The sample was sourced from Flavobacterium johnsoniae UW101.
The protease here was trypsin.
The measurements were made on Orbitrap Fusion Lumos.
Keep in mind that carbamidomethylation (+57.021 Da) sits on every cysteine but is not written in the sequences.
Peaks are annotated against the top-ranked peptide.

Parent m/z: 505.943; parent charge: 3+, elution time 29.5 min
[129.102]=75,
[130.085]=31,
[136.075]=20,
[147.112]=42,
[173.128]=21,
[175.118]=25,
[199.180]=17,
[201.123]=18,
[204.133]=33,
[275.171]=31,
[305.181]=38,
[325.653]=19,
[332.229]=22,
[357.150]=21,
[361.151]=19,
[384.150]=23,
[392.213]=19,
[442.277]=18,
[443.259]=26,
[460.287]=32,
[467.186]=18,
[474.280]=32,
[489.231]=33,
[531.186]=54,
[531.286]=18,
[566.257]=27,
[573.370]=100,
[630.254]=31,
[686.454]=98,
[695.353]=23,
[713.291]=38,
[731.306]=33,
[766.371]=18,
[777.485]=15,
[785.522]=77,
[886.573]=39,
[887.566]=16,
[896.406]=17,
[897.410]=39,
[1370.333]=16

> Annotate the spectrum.
129.102 y1-H2O; 130.085 y1-NH3; 147.112 y1; 173.128 internal VT-CO; 201.123 internal VT; 332.229 y3; 384.150 internal PDGN; 442.277 y4-H2O; 443.259 y4-NH3; 460.287 y4; 467.186 b5-CH4SO; 531.186 b5; 566.257 b6-CH4SO; 573.370 y5; 630.254 b6; 686.454 y6; 713.291 b7-H2O; 731.306 b7; 766.371 b8-CH4SO; 785.522 y7; 886.573 y8

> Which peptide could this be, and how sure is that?
1. M(ox)PDGNVTVILQGKK (98%)

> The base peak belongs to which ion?
m/z 573.370 corresponds to y5, i.e. the last 5 residues (LQGKK), charge 1+.

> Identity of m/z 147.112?
The ion y1 gives the peak at m/z 147.112; it corresponds to the last residue (K), charge 1+.

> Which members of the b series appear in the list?
b5, b6 and b7.

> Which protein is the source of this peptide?
Lon protease (lon, A5FG89), residues 116 to 129.